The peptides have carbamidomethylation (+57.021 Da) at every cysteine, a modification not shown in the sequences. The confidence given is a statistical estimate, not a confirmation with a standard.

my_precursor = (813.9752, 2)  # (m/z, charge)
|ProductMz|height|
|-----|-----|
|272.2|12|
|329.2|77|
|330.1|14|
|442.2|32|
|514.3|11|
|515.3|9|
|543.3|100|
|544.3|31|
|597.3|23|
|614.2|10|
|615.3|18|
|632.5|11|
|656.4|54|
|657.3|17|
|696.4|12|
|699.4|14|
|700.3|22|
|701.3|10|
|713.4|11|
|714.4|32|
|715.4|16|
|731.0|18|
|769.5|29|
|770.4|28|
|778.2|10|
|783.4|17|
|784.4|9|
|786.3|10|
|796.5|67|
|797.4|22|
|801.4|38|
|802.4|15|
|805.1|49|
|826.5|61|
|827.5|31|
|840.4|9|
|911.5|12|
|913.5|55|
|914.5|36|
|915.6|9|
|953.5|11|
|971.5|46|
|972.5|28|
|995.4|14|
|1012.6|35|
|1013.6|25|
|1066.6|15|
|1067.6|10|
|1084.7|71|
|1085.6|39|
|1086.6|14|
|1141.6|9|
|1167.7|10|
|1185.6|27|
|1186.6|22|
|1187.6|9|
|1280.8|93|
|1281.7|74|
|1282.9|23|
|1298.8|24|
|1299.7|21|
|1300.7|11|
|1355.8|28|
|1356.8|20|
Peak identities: 272.2 = y2 +PR | 329.2 = y3 +G | 442.2 = y4 +I | 543.3 = y5 +T | 656.4 = y6 +L | 769.5 = y7 +L | 826.5 = y8 +G | 913.5 = y9 +S | 1012.6 = y10 +V | 1299.7 = y13 +SSL | 615.3 = b6 | 714.4 = b7 +V | 801.4 = b8 +S | 971.5 = b10 +GL | 1084.7 = b11 +L | 1185.6 = b12 +T | 1298.8 = b13 +I | 1355.8 = b14 +G | 597.3 = b6-H2O | 696.4 = b7-H2O | 783.4 = b8-H2O | 840.4 = b9-H2O | 953.5 = b10-H2O | 1066.6 = b11-H2O | 1167.7 = b12-H2O | 1280.8 = b13-H2O | 805.1 = parent-H2O^2+ | 544.3 = y5 iso1 | 657.3 = y6 iso1 | 715.4 = b7 iso1 | 784.4 = b8-H2O iso1 | 802.4 = b8 iso1 | 827.5 = y8 iso1 | 914.5 = y9 iso1 | 972.5 = b10 iso1 | 1013.6 = y10 iso1 | 1067.6 = b11-H2O iso1 | 1085.6 = b11 iso1 | 1186.6 = b12 iso1 | 1281.7 = b13-H2O iso1 | 1300.7 = y13 iso1 | 1356.8 = b14 iso1
Interpretation: DIVSSLVSGLLTIGPR (prob. 99%)
Elemental formula: C72H127N19O23
Theoretical neutral mass: 1625.9352 Da
Error: +0.4 ppm
Intensity explained: 79%
Species: Chlamydomonas reinhardtii
Neutral mass: 1625.936 Da

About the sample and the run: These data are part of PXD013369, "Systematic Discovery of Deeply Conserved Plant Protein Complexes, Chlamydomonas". Sample organism: Chlamydomonas reinhardtii. Proteins were cut into peptides with trypsin. The technique used to fragment the peptides was CID. Low-resolution MS/MS; allow 0.5 m/z on fragment masses.